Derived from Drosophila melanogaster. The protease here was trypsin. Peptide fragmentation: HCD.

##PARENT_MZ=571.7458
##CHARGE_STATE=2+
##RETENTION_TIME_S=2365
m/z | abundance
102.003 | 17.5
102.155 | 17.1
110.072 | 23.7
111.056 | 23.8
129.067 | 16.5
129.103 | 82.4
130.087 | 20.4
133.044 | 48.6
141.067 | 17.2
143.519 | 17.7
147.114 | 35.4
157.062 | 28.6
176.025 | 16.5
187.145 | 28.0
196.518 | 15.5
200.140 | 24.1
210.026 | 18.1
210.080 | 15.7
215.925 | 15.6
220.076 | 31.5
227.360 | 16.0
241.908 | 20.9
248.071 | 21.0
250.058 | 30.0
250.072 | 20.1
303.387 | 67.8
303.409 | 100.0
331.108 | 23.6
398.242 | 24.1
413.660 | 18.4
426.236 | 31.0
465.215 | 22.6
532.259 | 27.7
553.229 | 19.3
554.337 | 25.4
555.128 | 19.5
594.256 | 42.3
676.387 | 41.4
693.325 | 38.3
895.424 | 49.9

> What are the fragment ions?
y1-H2O at 129.103; y1-NH3 at 130.087; a1 at 133.044; y1 at 147.114; y2-H2O at 200.140; a2 at 220.076; b2 at 248.071; b3-H2O at 331.108; y4 at 465.215; y5 at 594.256; y6 at 693.325; y8 at 895.424

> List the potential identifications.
{"C[Carbamidomethyl]STTVEC[Carbamidomethyl]SAK": 0.99}

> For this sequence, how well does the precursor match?
Against the calculated m/z of 571.7445, the error is +2.4 ppm.

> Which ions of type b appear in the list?
b2.